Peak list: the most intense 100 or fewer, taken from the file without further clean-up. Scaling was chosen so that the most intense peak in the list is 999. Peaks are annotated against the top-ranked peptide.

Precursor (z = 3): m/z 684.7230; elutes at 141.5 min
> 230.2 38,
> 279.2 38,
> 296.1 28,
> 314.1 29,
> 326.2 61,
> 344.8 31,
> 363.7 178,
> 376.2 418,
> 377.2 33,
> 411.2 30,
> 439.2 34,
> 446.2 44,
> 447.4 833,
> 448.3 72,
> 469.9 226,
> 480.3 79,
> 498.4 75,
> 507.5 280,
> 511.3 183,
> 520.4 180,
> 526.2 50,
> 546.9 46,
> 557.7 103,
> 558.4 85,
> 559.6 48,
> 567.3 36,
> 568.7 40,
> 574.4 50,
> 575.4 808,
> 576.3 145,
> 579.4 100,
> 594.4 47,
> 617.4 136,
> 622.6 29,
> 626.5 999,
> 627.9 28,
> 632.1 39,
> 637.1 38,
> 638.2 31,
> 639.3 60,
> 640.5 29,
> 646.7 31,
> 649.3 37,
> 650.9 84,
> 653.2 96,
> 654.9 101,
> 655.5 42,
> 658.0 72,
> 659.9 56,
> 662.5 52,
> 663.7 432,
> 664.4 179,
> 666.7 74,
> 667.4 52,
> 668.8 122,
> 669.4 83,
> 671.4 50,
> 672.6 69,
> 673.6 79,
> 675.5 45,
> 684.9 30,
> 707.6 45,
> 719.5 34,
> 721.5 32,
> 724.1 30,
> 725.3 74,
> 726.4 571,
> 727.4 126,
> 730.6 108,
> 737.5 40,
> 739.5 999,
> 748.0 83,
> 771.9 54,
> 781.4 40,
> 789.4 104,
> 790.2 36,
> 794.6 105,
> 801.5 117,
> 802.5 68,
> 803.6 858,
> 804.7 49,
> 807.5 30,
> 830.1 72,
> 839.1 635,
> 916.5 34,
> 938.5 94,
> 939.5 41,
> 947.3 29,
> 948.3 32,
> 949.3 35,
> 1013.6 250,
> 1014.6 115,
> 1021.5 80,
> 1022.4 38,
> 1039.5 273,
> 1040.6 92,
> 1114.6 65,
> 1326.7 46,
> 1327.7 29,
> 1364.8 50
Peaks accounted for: b4++ at 363.7, y1 at 376.2, y1 isotope at 377.2, y2 at 447.4, y2 isotope at 448.3, b6++ at 469.9, b2 at 480.3, y7++ at 507.5, b7-H2O++ at 511.3, b7++ at 520.4, y8++ at 557.7, y3 at 575.4, y3 isotope at 576.3, b3 at 579.4, b9-H2O++ at 617.4, b9++ at 626.5, y10-H2O++ at 654.9, y10++ at 663.7, y4-NH3 at 671.4, b4 at 726.4, b4 isotope at 727.4, b11-H2O++ at 730.6, y11++ at 737.5, b11++ at 739.5, b12-H2O++ at 794.6, y5 at 801.5, y5 isotope at 802.5, b12++ at 803.6, b13++ at 839.1, y6 at 916.5, b6 at 938.5, b6 isotope at 939.5, y7 at 1013.6, y7 isotope at 1014.6, b7-H2O at 1021.5, b7-H2O isotope at 1022.4, b7 at 1039.5, b7 isotope at 1040.6, y8 at 1114.6, y10 at 1326.7, y10 isotope at 1327.7, b10 at 1364.8
Sequence: (+229.16)-IHVM(+15.99)PDTPDILQAK(+229.16)
Match probability: 0.99
PTMs: a TMT 6/10/11-plex tag on the N-terminus, oxidation on M4 and a TMT 6/10/11-plex tag on K14
Molecular formula: C86[13C]8H156N20[15N]2O26S
Mass error: -0.9 ppm
Matched intensity: 77%
Bond coverage: 11 of 13
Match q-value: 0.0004
Organism: Mus musculus
Precursor neutral mass: 2051.147 Da
Order not shown by the fragments: I1-H2, P5-D6

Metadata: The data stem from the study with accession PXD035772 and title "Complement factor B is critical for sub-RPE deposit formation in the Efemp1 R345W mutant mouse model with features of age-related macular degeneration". This sample is of Mus musculus origin. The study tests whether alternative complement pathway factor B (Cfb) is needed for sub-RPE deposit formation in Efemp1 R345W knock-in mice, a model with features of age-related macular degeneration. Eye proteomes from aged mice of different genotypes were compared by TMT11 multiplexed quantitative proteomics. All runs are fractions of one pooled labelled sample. Enzymatic digestion was performed using trypsin. MS2 spectra: CID, acquired on Orbitrap Fusion Lumos. Fragments were measured at unit resolution, so match them within 0.5 m/z.